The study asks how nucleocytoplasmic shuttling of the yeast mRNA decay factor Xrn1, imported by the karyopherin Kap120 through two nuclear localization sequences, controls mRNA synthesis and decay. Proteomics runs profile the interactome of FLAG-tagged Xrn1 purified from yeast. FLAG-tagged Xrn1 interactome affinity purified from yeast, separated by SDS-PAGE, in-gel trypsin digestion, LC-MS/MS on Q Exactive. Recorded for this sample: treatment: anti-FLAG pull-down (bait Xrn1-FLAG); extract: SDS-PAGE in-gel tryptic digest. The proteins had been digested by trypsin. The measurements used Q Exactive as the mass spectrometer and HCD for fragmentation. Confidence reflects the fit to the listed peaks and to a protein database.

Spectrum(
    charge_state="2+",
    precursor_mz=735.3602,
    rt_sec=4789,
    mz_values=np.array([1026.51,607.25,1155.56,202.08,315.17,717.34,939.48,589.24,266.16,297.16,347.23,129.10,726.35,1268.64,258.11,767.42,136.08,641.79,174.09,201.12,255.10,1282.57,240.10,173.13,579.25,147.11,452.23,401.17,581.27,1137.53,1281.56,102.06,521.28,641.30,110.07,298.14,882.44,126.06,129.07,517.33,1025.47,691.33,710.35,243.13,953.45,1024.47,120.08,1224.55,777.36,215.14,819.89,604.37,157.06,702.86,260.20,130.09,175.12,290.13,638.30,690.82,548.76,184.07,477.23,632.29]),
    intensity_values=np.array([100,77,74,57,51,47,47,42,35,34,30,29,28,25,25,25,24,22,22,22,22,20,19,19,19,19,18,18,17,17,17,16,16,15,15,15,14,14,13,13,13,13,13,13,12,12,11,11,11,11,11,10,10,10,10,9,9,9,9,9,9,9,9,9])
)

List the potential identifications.
NSLESGDYSGISIK (confidence 0.99)

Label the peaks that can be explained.
  147.11 y1 +K
  260.20 y2 +I
  347.23 y3 +S
  517.33 y5 +GI
  604.37 y6 +S
  767.42 y7 +Y
  939.48 y9 +GD
  1026.51 y10 +S
  1155.56 y11 +E
  1268.64 y12 +L
  202.08 b2 +NS
  315.17 b3 +L
  129.10 y1-H2O
  130.09 y1-NH3
  184.07 b2-H2O
  297.16 b3-H2O
  298.14 b3-NH3
  174.09 a2
  726.35 prec-H2O++
  173.13 internal SL-CO
  201.12 internal SL
  215.14 internal LE-CO
  243.13 internal LE
  102.06 immonium E
  136.08 immonium Y

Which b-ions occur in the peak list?
b2 and b3.